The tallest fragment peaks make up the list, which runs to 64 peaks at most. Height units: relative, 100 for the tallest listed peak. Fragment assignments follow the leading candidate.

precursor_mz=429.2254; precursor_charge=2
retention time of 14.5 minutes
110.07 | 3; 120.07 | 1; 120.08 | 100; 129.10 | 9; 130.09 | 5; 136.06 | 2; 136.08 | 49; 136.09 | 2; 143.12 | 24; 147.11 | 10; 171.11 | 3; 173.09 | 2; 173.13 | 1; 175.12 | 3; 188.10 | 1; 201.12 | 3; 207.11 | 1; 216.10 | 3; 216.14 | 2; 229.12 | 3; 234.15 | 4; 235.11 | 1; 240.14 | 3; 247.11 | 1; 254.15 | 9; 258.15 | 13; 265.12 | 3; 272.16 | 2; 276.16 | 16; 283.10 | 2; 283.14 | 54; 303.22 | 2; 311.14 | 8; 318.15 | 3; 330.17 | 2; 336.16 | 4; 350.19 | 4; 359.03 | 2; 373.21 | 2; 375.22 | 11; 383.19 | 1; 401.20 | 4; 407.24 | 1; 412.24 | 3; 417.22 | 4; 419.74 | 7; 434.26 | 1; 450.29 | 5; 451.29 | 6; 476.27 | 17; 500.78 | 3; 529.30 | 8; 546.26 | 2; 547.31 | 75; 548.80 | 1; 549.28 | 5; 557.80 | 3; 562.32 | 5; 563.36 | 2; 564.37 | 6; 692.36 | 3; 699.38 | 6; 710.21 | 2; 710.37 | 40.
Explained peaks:
| m/z | ion |
|---|---|
| 147.11 | y(1) |
| 276.16 | y(2) |
| 375.22 | y(3) |
| 476.27 | y(4) |
| 547.31 | y(5) |
| 710.37 | y(6) |
| 311.14 | b(2) |
| 129.10 | y(1)-H2O |
| 130.09 | y(1)-NH3 |
| 258.15 | y(2)-H2O |
| 529.30 | y(5)-H2O |
| 692.36 | y(6)-H2O |
| 283.14 | a(2) |
| 173.09 | AT internal |
| 173.13 | TV-CO internal |
| 201.12 | TV internal |
| 207.11 | YA-CO internal |
| 229.12 | VE internal |
| 235.11 | YA internal |
| 254.15 | ATV-H2O internal |
| 272.16 | ATV internal |
| 330.17 | TVE internal |
| 336.16 | YAT internal |
| 401.20 | ATVE internal |
| 120.08 | Imm-F |
| 136.08 | Imm-Y |
Top hit: FYATVEK
Certainty: very high, 99%
Could also be: n/a
Modifications: none; Formula: C41H60N8O12; Theoretical neutral mass: 856.4331 Da; Share of listed intensity explained: 77%; Cleavages seen: 6 of 6; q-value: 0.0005; Protein's organism: Methanococcus maripaludis; Measured neutral mass: 856.436 Da; Order taken from the database: none

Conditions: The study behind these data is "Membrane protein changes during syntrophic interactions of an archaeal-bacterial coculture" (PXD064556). The study covers Nitratidesulfovibrio vulgaris str. Hildenborough and Methanococcus maripaludis S2. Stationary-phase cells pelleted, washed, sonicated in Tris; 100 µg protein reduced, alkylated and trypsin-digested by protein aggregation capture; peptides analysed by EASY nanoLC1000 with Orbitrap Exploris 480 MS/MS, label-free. Digestion of the proteins employed trypsin. MS2 spectra: HCD, acquired on Orbitrap Exploris 480.